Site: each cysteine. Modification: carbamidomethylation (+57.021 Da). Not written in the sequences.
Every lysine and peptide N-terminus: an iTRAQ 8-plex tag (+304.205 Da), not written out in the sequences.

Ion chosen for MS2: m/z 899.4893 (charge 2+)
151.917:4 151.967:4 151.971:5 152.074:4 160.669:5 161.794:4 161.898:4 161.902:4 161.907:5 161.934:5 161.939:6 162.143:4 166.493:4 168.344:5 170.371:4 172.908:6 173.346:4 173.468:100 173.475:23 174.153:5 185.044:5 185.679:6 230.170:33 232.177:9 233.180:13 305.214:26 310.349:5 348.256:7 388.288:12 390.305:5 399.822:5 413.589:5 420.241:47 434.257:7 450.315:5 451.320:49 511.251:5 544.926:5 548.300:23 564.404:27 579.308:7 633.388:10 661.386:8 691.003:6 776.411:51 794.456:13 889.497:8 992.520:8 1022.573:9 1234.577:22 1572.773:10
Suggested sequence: DQLDIDDDLK
Match probability: 0.99
Calculated monoisotopic mass: 1796.9617 Da; Mass error: +1.3 ppm; Explained intensity: 45%; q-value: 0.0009; Protein match: Periodic tryptophan protein 1 (PWP1, P21304); Neutral mass: 1796.964 Da; Order not fixed by the main ion series: none
Ion assignments: 451.320 is y1 | 564.404 is y2 | 794.456 is y4 | 1022.573 is y6 | 420.241 is b1 | 548.300 is b2 | 661.386 is b3 | 776.411 is b4 | 889.497 is b5 | 1234.577 is b8 | 633.388 is a3 | 305.214 is whole tag

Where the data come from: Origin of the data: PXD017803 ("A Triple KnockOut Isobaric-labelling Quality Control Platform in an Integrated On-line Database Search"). The sample analysed here came from Saccharomyces cerevisiae. The study presents a quality control platform for isobaric-tag (TMTpro) quantification built on a Triple Knock-Out yeast digest standard, in which knockout channels reveal ratio compression from ion interference. Labelled standard digests are acquired with different acquisition methods to compare interference and instrument performance. Protease: trypsin. Spectra were acquired by HCD fragmentation.